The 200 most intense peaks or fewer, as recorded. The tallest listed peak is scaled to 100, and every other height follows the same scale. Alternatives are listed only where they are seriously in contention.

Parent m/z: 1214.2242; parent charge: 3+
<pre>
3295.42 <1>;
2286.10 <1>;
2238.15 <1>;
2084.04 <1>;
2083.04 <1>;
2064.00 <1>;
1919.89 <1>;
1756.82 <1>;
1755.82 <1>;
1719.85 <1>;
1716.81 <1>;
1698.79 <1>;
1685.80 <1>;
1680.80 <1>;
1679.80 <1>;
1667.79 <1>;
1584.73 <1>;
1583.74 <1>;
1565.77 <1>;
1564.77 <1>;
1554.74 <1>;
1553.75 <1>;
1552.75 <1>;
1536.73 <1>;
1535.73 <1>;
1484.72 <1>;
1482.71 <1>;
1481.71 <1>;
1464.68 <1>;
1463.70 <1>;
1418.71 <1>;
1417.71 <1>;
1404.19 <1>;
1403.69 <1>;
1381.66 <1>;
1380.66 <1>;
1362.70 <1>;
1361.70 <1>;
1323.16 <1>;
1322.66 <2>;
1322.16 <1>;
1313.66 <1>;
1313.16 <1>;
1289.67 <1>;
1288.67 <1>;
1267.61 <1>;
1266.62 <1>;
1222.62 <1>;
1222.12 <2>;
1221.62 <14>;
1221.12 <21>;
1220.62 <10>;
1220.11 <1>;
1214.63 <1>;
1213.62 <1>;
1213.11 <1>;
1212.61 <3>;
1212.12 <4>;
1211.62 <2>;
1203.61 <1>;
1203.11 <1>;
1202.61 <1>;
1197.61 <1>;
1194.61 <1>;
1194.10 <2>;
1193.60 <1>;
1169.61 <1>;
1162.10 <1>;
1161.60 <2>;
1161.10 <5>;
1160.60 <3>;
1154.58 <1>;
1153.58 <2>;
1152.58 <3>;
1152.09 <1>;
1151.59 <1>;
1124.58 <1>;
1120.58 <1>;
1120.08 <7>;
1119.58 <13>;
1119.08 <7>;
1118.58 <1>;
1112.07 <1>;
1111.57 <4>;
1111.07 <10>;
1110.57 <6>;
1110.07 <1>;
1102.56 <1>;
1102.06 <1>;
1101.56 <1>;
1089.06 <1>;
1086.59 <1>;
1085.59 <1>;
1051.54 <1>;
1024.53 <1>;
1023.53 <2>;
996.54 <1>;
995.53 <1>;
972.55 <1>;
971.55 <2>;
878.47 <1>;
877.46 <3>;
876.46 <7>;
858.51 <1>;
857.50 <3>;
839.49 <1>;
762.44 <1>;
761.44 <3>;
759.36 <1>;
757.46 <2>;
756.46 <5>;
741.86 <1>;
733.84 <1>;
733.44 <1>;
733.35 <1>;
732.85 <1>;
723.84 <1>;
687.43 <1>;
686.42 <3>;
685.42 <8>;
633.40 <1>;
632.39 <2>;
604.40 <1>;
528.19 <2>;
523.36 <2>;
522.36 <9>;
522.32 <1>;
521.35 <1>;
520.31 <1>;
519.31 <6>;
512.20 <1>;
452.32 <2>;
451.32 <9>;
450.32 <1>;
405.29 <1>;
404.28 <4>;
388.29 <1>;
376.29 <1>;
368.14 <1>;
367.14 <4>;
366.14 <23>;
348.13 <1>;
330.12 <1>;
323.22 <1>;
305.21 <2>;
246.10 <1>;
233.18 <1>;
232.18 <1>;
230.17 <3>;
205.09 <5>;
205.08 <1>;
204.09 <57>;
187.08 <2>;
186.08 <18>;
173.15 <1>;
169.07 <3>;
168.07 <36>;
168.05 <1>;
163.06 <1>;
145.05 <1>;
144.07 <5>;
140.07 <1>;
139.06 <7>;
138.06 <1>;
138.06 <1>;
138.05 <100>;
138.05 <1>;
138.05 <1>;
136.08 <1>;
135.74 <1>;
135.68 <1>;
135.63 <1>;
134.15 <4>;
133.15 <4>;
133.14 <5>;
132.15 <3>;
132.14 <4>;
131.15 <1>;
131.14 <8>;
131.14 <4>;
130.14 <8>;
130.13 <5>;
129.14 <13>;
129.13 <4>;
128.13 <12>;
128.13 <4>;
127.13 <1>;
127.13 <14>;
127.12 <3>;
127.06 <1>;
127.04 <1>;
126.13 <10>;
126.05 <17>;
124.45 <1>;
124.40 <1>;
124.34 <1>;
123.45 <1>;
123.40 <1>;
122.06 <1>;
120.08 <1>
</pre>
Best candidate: [TMTpro]-VDLEDFENNTAYAK[TMTpro] plus an N-glycan near 1403 Da; its composition is open
Match confidence: strong, 90%
Measured neutral mass: 3639.651 Da
Peak identities:
126.13 → reporter ion
127.12 → reporter ion
127.13 → reporter ion
127.13 → reporter ion
128.13 → reporter ion
128.13 → reporter ion
129.13 → reporter ion
129.14 → reporter ion
130.13 → reporter ion
130.14 → reporter ion
131.14 → reporter ion
131.14 → reporter ion
131.15 → reporter ion
132.14 → reporter ion
132.15 → reporter ion
133.14 → reporter ion
133.15 → reporter ion
134.15 → reporter ion
138.05 → ox HexNAc fragment
139.06 → ox HexNAc fragment isotope
144.07 → ox HexNAc fragment
168.07 → ox HexNAc-2H2O
169.07 → ox HexNAc-2H2O isotope
186.08 → ox HexNAc-H2O
187.08 → ox HexNAc-H2O isotope
204.09 → ox HexNAc
205.09 → ox HexNAc isotope
305.21 → tag ion
366.14 → ox HexHexNAc
367.14 → ox HexHexNAc isotope
368.14 → ox HexHexNAc 2nd isotope
404.28 → b1
405.29 → b1 isotope
451.32 → y1
452.32 → y1 isotope
519.31 → b2
520.31 → b2 isotope
522.36 → y2
523.36 → y2 isotope
528.19 → ox Hex2HexNAc
632.39 → b3
633.40 → b3 isotope
685.42 → y3
686.42 → y3 isotope
687.43 → y3 2nd isotope
733.44 → a4
756.46 → y4
757.46 → y4 isotope
761.44 → b4
762.44 → b4 isotope
857.50 → y5
858.51 → y5 isotope
876.46 → b5
877.46 → b5 isotope
878.47 → b5 2nd isotope
971.55 → y6
972.55 → y6 isotope
995.53 → a6
996.54 → a6 isotope
1023.53 → b6
1024.53 → b6 isotope
1119.08 → Y0^2
1119.58 → Y0^2 isotope
1120.08 → Y0^2 2nd isotope
1120.58 → Y0^2 3rd isotope
1124.58 → a7
1152.58 → b7
1153.58 → b7 isotope
1154.58 → b7 2nd isotope
1220.62 → Y1^2
1221.12 → Y1^2 isotope
1221.62 → Y1^2 2nd isotope
1222.12 → Y1^2 3rd isotope

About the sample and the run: Biological source: Homo sapiens. Cleaved with trypsin. Mass spectrometer: Orbitrap Exploris 480. Fragmentation method: HCD.